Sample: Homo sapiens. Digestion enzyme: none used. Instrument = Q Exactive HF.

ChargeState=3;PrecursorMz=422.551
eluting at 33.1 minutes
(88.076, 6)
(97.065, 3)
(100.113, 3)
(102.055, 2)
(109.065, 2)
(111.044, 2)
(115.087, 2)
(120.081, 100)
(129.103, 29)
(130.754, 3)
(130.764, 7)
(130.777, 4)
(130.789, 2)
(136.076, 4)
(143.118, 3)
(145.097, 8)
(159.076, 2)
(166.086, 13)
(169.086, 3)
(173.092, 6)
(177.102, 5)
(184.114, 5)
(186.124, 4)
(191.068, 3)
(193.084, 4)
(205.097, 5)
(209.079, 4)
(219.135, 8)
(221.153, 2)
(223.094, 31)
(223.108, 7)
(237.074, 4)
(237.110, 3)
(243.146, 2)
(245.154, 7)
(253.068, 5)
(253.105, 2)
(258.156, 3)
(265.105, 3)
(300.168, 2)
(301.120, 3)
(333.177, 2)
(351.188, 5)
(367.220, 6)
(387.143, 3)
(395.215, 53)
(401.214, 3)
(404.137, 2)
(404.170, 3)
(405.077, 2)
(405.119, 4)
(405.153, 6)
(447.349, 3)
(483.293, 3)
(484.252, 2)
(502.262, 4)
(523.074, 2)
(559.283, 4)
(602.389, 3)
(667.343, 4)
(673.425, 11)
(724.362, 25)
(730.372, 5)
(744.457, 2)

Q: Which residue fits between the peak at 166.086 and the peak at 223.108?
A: The separation is 57.022, consistent with glycine (G) at residue mass 57.021.

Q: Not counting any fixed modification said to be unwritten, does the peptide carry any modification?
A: No.

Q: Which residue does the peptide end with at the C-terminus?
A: Phenylalanine, written F.

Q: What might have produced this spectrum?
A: RTHFGGGKTTGF (confidence 99%)

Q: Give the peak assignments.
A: y1 = 166.09 | y2 = 223.11 | y7 = 667.34 | y8 = 724.36 | b2 = 258.16 | b3 = 395.22 | y2-H2O = 205.10 | a3 = 367.22 | int(TG) = 159.08 | int(GK) = 186.12 | int(GGK) = 243.15 | int(GGGK) = 300.17 | F immonium = 120.08

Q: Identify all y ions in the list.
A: y1, y2, y7 and y8.